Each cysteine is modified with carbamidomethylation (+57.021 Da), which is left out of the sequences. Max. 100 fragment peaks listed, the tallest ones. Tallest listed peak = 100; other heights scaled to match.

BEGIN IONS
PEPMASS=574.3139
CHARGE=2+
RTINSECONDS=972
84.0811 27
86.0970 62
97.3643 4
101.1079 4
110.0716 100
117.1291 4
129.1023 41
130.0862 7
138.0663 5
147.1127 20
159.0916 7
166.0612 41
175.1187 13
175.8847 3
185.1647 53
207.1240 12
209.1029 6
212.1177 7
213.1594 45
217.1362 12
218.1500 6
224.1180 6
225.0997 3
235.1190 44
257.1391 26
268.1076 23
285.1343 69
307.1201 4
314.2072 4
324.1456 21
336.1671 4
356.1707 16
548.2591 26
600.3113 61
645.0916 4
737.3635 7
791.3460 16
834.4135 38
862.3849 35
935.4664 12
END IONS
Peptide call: VITPHPGEAAR, 99%
Monoisotopic mass: 1146.6146 Da | Precursor error: -1.1 ppm | Intensity explained: 51% | Backbone bonds with an ion: 5 of 10 | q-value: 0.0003 | Taxon: Escherichia coli | Measured neutral mass: 1146.613 Da
Ions assigned: 86.10: L/I immonium; 110.07: H immonium; 175.12: y1; 185.16: a2; 207.12: internal-PH-28; 213.16: b2; 235.12: internal-PH; 314.21: b3; 336.17: internal-TPH; 600.31: y6; 737.36: y7; 834.41: y8; 935.47: y9

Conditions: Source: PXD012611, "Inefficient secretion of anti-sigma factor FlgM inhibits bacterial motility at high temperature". Origin (species): Escherichia coli. The sample: run type: fraction series; material: cells; pool: peptides of all growth temperatures (37°C and 42°C); extract: high pH reversed-phase peptide fraction. The protease used was trypsin. Which instrument? Q Exactive.